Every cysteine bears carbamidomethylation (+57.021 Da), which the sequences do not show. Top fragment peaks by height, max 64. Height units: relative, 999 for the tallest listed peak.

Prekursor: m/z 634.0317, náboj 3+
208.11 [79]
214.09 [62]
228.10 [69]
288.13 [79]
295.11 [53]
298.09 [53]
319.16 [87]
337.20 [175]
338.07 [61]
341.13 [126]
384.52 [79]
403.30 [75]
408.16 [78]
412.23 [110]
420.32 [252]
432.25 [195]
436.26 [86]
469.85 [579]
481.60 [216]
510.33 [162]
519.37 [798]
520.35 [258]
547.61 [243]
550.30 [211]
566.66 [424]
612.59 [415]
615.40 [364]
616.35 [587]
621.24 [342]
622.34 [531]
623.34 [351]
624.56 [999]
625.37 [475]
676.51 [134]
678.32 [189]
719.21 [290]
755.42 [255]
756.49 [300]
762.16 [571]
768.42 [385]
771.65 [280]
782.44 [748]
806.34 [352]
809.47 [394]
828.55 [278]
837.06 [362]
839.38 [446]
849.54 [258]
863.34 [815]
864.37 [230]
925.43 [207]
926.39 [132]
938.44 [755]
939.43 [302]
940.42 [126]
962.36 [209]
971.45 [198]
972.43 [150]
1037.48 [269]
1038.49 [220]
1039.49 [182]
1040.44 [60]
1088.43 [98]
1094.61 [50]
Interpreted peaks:
208.11,y2
337.20,y3
436.26,y4
550.30,y5
678.32,y6
806.34,y7
863.34,y8
432.25,y8(2+)
962.36,y9
481.60,y9(2+)
566.66,y11(2+)
837.06,y16(2+)
228.10,b2
341.13,b3
768.42,b7
839.38,b8
420.32,b8(2+)
938.44,b9
469.85,b9(2+)
1037.48,b10
519.37,b10(2+)
1094.61,b11
547.61,b11(2+)
782.44,b15(2+)
510.33,b10-H2O(2+)
864.37,y8 13C
939.43,b9 13C
1038.49,b10 13C
Assignment: INISQVIAVVGQQNVEGK(+4) (very strong)
PTMs: a SILAC label on K18
Chemical formula: C82H138[2H]4N24O27
Theoretical neutral mass: 1899.0727 Da
Precursor mass error: +0.3 ppm
Explained intensity: 50%
Species: Homo sapiens
Neutral mass: 1899.073 Da
Residues the ladder does not order: I1-N2, S4-I7, G17-K18

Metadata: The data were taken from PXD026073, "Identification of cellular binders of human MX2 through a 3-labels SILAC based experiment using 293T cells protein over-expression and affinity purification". organism=Homo sapiens. Conditions of this sample: strain: 293T; material: cell lysate; extract: streptavidin affinity purification. The digest was prepared with trypsin. MS used: LTQ Orbitrap Velos. The fragment scans are low resolution (about ±0.5 m/z).